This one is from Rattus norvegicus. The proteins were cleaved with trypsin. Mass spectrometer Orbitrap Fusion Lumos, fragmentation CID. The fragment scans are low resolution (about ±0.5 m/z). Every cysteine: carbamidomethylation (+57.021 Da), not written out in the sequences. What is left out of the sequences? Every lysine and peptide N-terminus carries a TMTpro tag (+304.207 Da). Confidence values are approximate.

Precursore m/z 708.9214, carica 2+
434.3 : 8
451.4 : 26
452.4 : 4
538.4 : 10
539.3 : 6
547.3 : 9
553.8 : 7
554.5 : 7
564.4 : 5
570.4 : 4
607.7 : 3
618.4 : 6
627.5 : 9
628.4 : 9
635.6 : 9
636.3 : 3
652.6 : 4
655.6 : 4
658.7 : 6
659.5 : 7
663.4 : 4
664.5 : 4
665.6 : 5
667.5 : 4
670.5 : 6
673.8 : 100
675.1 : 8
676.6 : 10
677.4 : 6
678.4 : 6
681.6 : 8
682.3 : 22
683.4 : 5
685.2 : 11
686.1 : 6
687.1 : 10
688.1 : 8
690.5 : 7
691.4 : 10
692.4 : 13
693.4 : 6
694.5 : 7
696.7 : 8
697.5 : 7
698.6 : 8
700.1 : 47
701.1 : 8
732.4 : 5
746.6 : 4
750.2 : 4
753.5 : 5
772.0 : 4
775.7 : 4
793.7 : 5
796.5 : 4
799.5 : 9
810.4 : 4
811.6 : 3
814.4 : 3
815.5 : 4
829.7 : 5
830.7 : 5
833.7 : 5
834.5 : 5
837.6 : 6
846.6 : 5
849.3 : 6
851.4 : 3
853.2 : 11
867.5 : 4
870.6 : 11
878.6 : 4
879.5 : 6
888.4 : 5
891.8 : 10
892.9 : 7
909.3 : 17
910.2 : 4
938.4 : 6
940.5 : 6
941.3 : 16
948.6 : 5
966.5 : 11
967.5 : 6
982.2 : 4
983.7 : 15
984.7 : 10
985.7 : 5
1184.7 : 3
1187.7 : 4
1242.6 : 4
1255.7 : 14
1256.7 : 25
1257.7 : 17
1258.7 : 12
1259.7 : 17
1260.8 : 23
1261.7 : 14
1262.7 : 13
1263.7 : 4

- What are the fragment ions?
  y1 (451.4); y2 (538.4); y4 (799.5); y5 (870.6); y6 (983.7); b1 (434.3); b2 (547.3); b3 (618.4); b4 (732.4); b5 (879.5); b6 (966.5); b6-H2O (948.6); prec-H2O 2+ (700.1); y1 iso1 (452.4); b6 iso1 (967.5); y6 iso1 (984.7)

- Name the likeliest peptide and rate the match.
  {"ELANFSK": "98%"}

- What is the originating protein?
  Ribosomal biogenesis factor (Rbis, D3ZXR6), residues 123 to 129; number of other genes with the same peptide: 1.

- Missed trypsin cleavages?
  None present.